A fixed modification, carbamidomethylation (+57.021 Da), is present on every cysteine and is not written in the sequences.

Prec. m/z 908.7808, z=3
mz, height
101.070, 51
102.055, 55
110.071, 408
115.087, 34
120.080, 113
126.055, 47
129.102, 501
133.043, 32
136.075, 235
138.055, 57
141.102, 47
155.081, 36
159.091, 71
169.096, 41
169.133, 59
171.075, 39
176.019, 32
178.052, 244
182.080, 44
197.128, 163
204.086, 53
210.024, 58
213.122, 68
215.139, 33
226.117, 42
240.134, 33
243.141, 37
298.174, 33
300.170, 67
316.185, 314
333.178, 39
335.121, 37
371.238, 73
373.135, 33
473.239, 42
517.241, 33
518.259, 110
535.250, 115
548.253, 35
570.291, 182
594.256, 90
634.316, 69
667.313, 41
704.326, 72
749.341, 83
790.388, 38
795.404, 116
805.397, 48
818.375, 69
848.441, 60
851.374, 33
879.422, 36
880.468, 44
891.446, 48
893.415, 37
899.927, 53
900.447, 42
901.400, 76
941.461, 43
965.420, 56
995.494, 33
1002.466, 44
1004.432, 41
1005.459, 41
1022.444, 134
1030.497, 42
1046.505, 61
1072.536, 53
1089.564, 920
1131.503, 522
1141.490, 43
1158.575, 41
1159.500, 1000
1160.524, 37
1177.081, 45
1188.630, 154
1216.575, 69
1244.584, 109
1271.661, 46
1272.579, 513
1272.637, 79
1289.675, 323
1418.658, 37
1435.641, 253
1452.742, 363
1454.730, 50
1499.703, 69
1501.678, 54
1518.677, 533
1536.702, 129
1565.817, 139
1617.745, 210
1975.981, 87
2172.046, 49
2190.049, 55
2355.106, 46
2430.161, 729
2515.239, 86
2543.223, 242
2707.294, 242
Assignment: [Acetyl]-SGGKYVDSEGHLYTVPIREQGNIY, firm, 99%
Mods: acetylation on the N-terminus
Mass error: +0.5 ppm
Explained intensity: 67%
Backbone bonds with an ion: 15 of 23
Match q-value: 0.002
Residues whose order the peaks leave open: S1-K4, S8-E9, P16-I17, R18-G21
Matched peaks:
1159.50 b11+
1089.56 y9+
2430.16 b22+
1518.68 b14-H2O+
1131.50 a11+
1272.58 b12+
110.07 imm. H
1452.74 y12+
1289.68 y11+
1435.64 b13+
2543.22 b23+
136.08 imm. Y
1617.75 b15-H2O+
197.13 int(VP)
1188.63 y10+
1565.82 y13+
1022.44 b10+
1536.70 b14+
535.25 b5+
1244.58 a12+
1975.98 y17+
2515.24 a23+
749.34 b7+
1272.64 y11-NH3+
634.32 b6+
818.38 b15++
169.13 int(VP-CO)
965.42 b9+
2190.05 y19+
102.06 a1+
1072.54 y9-NH3+
101.07 imm. Q
2172.05 y19-H2O+
1271.66 y11-H2O+
1177.08 y20++
182.08 y1+
880.47 y15++
1141.49 b11-H2O+
1158.58 b21++
1004.43 b10-H2O+
879.42 y7+
517.24 b5-H2O+
298.17 int(TVP)

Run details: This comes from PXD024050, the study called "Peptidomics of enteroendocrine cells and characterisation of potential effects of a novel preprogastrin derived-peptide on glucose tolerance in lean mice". Organism of origin: Mus musculus. FACS-sorted cells or tissue homogenised in 6 M guanidine HCl, 80% acetonitrile precipitation, HLB µElution SPE, reduction and alkylation; nano-flow LC-MS/MS on Q Exactive Plus, data-dependent acquisition, PEAKS identification. There was no protease digestion in this experiment.